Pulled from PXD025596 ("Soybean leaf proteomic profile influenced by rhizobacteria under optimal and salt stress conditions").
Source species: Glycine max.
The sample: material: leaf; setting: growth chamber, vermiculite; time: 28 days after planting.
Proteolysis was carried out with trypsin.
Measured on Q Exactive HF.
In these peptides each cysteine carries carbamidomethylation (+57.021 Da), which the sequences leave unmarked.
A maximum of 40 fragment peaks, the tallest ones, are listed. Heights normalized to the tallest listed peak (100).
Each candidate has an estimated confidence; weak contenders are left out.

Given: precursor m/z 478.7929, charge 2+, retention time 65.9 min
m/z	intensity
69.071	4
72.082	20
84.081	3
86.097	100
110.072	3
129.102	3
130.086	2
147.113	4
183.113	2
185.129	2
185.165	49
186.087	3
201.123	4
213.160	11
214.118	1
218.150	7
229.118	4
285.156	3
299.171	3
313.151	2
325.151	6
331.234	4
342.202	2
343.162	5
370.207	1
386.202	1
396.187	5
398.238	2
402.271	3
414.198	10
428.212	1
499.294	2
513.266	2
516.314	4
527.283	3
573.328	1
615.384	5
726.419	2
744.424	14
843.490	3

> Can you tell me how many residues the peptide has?
The peptide has 9 residues.

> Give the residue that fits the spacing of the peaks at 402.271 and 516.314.
A difference of 114.043 is observed; it matches asparagine (N), residue mass 114.043.

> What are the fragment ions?
86.097 immonium L/I
185.165 a2
72.082 immonium V
744.424 y7
213.160 b2
414.198 internal-EVNA
218.150 y2
325.151 internal-EVN-H2O
343.162 internal-EVN
615.384 y6
201.123 y2-NH3
331.234 y3
516.314 y5
229.118 internal-VE
147.113 y1
843.490 y8
129.102 y1-H2O
299.171 internal-NAL
285.156 internal-VNA
402.271 y4
186.087 internal-NA
84.081 immonium K-NH3
726.419 y7-H2O
342.202 b3
130.086 y1-NH3
185.129 internal-AL
398.238 internal-VNAL
214.118 internal-VN
370.207 internal-NALA

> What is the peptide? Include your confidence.
IVEVNALAK (99%)

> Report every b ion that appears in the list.
b2 and b3.

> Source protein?
5-methyltetrahydropteroyltriglutamate--homocysteine S-methyltransferase (LOC100811317, K7KNT9), residues 358 to 366 (shared; other genes: 3).

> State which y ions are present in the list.
y1, y2, y3, y4, y5, y6, y7 and y8.

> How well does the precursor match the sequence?
Error in ppm: +1.1 (calculated m/z 478.7924).